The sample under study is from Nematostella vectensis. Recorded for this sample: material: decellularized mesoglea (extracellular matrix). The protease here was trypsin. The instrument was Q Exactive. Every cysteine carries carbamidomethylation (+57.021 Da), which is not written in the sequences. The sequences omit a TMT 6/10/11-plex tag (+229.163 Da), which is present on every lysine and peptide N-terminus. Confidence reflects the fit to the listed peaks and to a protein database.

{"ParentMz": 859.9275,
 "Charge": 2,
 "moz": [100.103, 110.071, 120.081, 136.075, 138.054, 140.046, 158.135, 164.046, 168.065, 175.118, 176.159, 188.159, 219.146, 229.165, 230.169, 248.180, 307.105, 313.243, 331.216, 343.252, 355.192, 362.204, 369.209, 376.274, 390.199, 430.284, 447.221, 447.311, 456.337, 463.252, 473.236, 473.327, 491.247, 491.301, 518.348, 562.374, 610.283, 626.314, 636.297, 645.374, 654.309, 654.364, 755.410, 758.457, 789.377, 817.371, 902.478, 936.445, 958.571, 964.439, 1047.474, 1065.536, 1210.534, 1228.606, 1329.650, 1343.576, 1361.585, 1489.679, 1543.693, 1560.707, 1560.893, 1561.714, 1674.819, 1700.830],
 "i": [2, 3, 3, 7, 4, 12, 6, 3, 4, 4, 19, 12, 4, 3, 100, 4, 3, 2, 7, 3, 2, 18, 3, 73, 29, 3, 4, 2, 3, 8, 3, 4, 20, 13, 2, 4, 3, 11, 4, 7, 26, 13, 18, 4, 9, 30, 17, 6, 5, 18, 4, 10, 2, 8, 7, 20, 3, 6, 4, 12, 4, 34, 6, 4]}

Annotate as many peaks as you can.
y1+ at 376.274 | y2+ at 491.301 | y3+ at 654.364 | y4+ at 755.410 | y5+ at 902.478 | y6+ at 1065.536 | y7+ at 1228.606 | y8+ at 1329.650 | b1+ at 390.199 | b2+ at 491.247 | b3+ at 654.309 | b4+ at 817.371 | b5+ at 964.439 | b8+ at 1343.576 | b2-H2O+ at 473.236 | b3-H2O+ at 636.297 | b6-H2O+ at 1047.474 | b7-H2O+ at 1210.534 | a1+ at 362.204 | a2+ at 463.252 | a3+ at 626.314 | a4+ at 789.377 | a5+ at 936.445 | Imm-F at 120.081 | Imm-Y at 136.075 | tag ion at 230.169

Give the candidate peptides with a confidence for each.
  CTYYFTYDK, 99%

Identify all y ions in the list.
y1, y2, y3, y4, y5, y6, y7 and y8.

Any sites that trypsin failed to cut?
No site was missed.